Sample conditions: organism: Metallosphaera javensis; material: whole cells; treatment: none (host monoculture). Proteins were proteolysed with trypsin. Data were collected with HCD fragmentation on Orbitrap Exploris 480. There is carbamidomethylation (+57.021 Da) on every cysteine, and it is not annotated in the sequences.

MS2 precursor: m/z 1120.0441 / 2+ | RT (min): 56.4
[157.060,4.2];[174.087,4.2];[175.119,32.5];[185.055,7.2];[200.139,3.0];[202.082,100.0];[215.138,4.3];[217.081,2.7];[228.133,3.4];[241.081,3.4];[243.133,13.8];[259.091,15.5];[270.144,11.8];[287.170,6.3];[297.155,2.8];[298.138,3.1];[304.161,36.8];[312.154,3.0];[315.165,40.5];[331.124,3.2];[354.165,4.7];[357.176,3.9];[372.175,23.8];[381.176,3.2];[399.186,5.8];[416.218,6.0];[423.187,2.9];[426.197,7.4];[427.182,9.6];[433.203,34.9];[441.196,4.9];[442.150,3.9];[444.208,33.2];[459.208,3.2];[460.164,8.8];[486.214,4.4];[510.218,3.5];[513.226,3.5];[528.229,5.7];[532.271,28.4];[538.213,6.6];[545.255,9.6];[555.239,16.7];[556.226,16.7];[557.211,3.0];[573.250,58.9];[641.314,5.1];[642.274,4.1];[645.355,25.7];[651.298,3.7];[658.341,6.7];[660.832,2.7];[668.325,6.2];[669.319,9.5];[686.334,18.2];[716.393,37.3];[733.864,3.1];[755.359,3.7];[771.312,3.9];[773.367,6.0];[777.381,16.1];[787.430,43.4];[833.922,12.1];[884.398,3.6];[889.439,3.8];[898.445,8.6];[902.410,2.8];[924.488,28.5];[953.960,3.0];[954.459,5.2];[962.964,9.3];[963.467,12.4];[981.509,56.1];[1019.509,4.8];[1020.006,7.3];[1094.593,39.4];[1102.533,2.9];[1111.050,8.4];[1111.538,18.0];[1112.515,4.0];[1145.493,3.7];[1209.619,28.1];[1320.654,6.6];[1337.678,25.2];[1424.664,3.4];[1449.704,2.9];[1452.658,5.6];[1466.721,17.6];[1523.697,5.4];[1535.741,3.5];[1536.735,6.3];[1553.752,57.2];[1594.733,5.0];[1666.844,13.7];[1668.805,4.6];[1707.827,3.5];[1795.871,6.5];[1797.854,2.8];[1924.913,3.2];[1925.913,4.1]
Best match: SNIEEISEQDLGHAALVEER, probability 99%
Modifications: none; Chemical formula: C93H151N27O37; Mass error: -1.2 ppm; Share of listed intensity explained: 90%; Bond coverage: 18 of 19; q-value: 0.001; Termini: one end was not made by the enzyme; Residues the ladder does not order: S1-N2
Labelled peaks:
- 202.08: b2
- 573.25: b5
- 1553.75: y14
- 981.51: y9
- 787.43: y7
- 315.17: b3
- 1094.59: y10
- 716.39: y6
- 304.16: y2
- 433.20: y3
- 444.21: b4
- 175.12: y1
- 924.49: y8
- 532.27: y4
- 1209.62: y11
- 645.36: y5
- 1337.68: y12
- 372.18: internal IEE
- 686.33: b6
- 1111.54: p-NH3++
- 1466.72: y13
- 555.24: b5-H2O
- 556.23: b5-NH3
- 777.38: y14++
- 259.09: internal EE
- 243.13: internal IE
- 1666.84: y15
- 963.47: y17++ isotope
- 833.92: y15++
- 545.26: a5
- 427.18: b4-NH3
- 962.96: y17++
- 460.16: internal SEQD
- 898.45: y16++
- 426.20: b4-H2O
- 1020.01: y18++ isotope
- 185.06: b2-NH3
- 658.34: a6
- 1320.65: y12-NH3
- 1795.87: y16
- 1536.74: y14-NH3
- 287.17: a3
- 668.33: b6-H2O
- 773.37: b7
- 1452.66: b13
- 1523.70: b14
- 954.46: y17-NH3++
- 1594.73: b15
- 1019.51: y18++
- 354.17: internal IEE-H2O
- 215.14: internal IE-CO
- 174.09: a2
- 1925.91: y17 isotope
- 357.18: internal NIE
- 889.44: y16-H2O++
- 755.36: b7-H2O
- 1145.49: b10
- 884.40: b8-H2O
- 1707.83: b16
- 1535.74: y14-H2O
- 1424.66: a13
- 241.08: internal EE-H2O
- 228.13: internal NI
- 459.21: internal EEIS
- 1924.91: y17
- 733.86: y13++
- 298.14: b3-NH3
- 953.96: y17-H2O++
- 200.14: internal NI-CO
- 1449.70: y13-NH3
- 297.16: b3-H2O
- 902.41: b8
- 217.08: internal SE
- 660.83: y12-NH3++